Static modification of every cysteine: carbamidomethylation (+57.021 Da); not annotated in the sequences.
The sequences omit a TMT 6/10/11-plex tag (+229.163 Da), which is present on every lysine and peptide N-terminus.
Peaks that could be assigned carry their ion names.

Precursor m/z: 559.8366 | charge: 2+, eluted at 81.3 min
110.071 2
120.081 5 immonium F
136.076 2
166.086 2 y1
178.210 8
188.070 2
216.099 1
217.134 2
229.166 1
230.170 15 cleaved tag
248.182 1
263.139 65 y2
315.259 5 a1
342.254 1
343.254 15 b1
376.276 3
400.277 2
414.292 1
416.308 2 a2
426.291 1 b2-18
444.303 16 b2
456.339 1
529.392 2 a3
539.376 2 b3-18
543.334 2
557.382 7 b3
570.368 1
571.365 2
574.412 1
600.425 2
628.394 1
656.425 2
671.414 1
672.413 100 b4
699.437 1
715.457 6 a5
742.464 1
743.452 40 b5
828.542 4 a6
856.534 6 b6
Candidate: LTIDALPF (prob. 0.99)
Chemical formula: C51[13C]4H88N9[15N]O14 | Calculated monoisotopic mass: 1117.6586 Da | Matched intensity: 87% | Bonds covered: 7 of 7 | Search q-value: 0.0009 | Organism: Mus musculus | Order taken from the database: none

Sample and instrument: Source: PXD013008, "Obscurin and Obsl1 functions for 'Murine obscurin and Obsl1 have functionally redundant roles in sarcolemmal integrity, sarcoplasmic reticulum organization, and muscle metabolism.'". The sample material stems from Mus musculus. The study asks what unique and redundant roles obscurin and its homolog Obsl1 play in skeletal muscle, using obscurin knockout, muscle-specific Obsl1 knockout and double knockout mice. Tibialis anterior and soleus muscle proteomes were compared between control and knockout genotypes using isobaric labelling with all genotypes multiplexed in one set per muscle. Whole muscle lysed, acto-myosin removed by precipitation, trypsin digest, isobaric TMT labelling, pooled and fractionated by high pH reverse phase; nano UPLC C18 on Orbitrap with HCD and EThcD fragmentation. Cleavage enzyme: trypsin. How were the spectra acquired? On LTQ Orbitrap Elite, using HCD.